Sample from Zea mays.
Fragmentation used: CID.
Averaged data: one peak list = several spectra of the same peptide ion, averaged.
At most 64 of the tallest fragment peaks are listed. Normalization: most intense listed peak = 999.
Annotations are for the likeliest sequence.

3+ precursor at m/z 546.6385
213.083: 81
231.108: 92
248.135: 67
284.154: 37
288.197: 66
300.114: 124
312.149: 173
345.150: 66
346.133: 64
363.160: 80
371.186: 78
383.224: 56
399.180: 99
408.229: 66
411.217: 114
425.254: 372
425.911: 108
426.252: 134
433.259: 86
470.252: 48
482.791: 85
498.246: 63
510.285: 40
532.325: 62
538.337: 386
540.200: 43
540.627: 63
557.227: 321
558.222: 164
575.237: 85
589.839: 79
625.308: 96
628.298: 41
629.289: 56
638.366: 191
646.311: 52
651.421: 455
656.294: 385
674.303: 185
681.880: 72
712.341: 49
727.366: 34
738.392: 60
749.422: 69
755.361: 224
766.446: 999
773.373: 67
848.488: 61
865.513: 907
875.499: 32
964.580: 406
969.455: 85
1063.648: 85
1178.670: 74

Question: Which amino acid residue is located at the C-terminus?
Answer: R, that is, arginine.

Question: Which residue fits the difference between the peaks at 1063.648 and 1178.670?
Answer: A difference of 115.022 is observed; it matches aspartate (D), residue mass 115.027.

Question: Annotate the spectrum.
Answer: 288.197 [y(2)]; 425.254 [y(3)]; 538.337 [y(4)]; 651.421 [y(5)]; 766.446 [y(6)]; 865.513 [y(7)]; 433.259 [y(7) 2+]; 964.580 [y(8)]; 482.791 [y(8) 2+]; 1063.648 [y(9)]; 532.325 [y(9) 2+]; 1178.670 [y(10)]; 589.839 [y(10) 2+]; 638.366 [y(11) 2+]; 425.911 [y(11) 3+]; 681.880 [y(12) 2+]; 363.160 [b(3)]; 575.237 [b(5)]; 674.303 [b(6)]; 773.373 [b(7)]; 408.229 [y(3)-NH3]; 749.422 [y(6)-NH3]; 848.488 [y(7)-NH3]; 345.150 [b(3)-H2O]; 346.133 [b(3)-NH3]; 557.227 [b(5)-H2O]; 656.294 [b(6)-H2O]; 755.361 [b(7)-H2O]; 969.455 [b(9)-H2O]; 248.135 [a(2)]; 646.311 [a(6)]; 540.627 [p-H2O 3+]; 213.083 [internal PD]; 300.114 [internal SPD]; 312.149 [internal PDV]; 399.180 [internal SPDV]; 411.217 [internal PDVV]; 510.285 [internal PDVVV]; 625.308 [internal PDVVVD]; 426.252 [y(11) 3+ 13C]; 558.222 [b(5)-H2O 13C]

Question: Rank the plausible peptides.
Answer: QFSPDVVVDLIHLR - 0.99